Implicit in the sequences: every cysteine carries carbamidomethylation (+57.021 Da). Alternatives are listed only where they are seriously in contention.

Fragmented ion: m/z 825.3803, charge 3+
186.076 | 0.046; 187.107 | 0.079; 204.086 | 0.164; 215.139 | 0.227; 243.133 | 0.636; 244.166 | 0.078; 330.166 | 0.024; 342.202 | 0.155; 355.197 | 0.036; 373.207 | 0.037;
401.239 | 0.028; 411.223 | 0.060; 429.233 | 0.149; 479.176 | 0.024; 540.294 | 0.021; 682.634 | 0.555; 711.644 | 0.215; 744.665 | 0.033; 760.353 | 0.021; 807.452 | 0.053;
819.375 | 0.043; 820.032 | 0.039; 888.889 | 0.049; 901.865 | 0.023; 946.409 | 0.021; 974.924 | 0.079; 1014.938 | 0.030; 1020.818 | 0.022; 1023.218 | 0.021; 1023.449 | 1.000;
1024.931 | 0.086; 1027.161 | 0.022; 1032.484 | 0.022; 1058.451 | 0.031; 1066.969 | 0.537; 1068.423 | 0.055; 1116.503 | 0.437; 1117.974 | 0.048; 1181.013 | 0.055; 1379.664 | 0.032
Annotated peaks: 244.17 (y2 +PK) | 373.21 (y3 +E) | 187.11 (y3++) | 760.35 (y13++) | 888.89 (y15++ +EQ) | 946.41 (y16++ +D) | 974.92 (y17++ +G) | 1023.45 (y18++ +P) | 1066.97 (y19++ +S) | 711.64 (y19+++) | 1116.50 (y20++ +V) | 744.67 (y20+++) | 1181.01 (y21++ +E) | 243.13 (b2 +LE) | 342.20 (b3 +V) | 429.23 (b4 +S) | 355.20 (y3-H2O) | 1014.94 (y18-NH3++) | 1058.45 (y19-NH3++) | 411.22 (b4-H2O) | 215.14 (a2) | 401.24 (a4) | 819.38 (precursor-H2O+++) | 330.17 (internal VET)
First choice: LEVSPGDEQSNVETREESDEPK (confidence 0.90)
PTMs: none
Elemental formula: C100H160N28O45
Calculated monoisotopic mass: 2473.1092 Da
Error: +4.0 ppm
Backbone bonds with an ion: 10 of 21
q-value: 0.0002
Protein match: Guanine nucleotide-binding protein-like 3 (Gnl3, Q8CI11)
Residues: 92-113
Species: Mus musculus
Observed mass: 2473.119 Da

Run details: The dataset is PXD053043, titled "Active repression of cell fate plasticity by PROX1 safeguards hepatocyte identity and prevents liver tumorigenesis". The sample was prepared from Mus musculus. Digested with trypsin. These are HCD spectra acquired on Orbitrap Exploris 480.